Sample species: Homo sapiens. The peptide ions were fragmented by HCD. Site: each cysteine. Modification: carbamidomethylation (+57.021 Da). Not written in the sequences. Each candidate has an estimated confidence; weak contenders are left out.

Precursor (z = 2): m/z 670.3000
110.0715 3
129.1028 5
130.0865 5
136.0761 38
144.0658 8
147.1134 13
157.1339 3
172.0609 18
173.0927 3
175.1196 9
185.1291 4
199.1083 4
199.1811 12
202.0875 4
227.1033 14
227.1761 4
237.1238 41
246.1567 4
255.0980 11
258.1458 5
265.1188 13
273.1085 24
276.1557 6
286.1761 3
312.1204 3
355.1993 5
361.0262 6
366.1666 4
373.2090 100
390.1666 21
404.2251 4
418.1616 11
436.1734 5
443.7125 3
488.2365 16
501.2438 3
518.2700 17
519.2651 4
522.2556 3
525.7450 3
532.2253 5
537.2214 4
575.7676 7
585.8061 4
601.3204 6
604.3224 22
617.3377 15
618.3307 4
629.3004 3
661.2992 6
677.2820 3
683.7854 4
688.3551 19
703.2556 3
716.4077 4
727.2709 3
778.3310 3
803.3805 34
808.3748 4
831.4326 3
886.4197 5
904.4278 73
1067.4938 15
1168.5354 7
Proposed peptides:
#1 [Acetyl]-ETYTDSLDPEK: 99%
Calculated mass: 1338.5827 Da
Protein's organism: Homo sapiens
Residues whose order the peaks leave open: none
Fragment assignments: y1-H2O at 129.1028; y1-NH3 at 130.0865; Imm-Y at 136.0761; a1 at 144.0658; y1 at 147.1134; b1 at 172.0609; PE-CO internal at 199.1083; PE internal at 227.1033; TY-CO internal at 237.1238; b2-H2O at 255.0980; y2-H2O at 258.1458; TY internal at 265.1188; b2 at 273.1085; y2 at 276.1557; y3-H2O at 355.1993; TYT internal at 366.1666; y3 at 373.2090; b3-H2O at 418.1616; b3 at 436.1734; y8-H2O(2+) at 443.7125; y4 at 488.2365; b4 at 537.2214; y10-H2O(2+) at 575.7676; y5 at 601.3204; precursor-H2O(2+) at 661.2992; y6 at 688.3551; y7 at 803.3805; y8-H2O at 886.4197; y8 at 904.4278; y9 at 1067.4938; y10 at 1168.5354